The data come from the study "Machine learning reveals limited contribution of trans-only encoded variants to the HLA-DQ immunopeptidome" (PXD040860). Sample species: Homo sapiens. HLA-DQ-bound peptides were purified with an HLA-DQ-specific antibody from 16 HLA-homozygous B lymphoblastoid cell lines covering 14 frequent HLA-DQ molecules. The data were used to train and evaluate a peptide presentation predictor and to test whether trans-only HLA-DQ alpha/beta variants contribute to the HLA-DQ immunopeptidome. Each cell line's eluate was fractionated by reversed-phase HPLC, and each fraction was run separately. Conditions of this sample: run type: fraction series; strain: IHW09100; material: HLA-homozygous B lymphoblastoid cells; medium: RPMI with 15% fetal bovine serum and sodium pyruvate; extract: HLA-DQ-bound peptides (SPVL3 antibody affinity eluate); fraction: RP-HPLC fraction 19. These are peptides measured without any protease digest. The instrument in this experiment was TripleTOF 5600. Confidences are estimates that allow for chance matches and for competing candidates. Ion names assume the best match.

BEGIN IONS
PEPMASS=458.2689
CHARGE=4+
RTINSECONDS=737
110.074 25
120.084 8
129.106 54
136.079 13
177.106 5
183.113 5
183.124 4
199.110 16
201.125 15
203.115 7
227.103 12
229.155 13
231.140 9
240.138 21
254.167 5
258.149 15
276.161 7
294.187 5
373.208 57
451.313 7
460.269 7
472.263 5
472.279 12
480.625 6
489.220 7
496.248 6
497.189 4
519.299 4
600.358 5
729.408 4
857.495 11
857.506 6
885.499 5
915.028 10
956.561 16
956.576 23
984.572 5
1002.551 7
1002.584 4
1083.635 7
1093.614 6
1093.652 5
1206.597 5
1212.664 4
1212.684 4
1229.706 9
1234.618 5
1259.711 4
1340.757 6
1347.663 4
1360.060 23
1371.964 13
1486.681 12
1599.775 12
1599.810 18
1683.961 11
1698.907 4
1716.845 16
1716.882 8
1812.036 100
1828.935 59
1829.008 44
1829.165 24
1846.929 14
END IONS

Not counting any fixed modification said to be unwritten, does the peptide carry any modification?
No modification to report.

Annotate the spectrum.
y(1)-H2O: 129.106
immonium Y: 136.079
a(2): 201.125
y(2)-H2O: 258.149
y(2): 276.161
y(3): 373.208
y(4): 472.279
y(5): 600.358
y(6): 729.408
b(7)-H2O: 885.499
b(8)-H2O: 984.572
b(8): 1002.584
b(9)-H2O: 1083.635
b(10)-H2O: 1212.664
b(11)-H2O: 1340.757
b(14): 1683.961

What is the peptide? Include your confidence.
EVKLRNYVVEKVPEK, 99%

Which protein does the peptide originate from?
L-amino-acid oxidase (IL4I1, Q96RQ9), residues 151 to 165.

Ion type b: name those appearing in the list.
b8 and b14.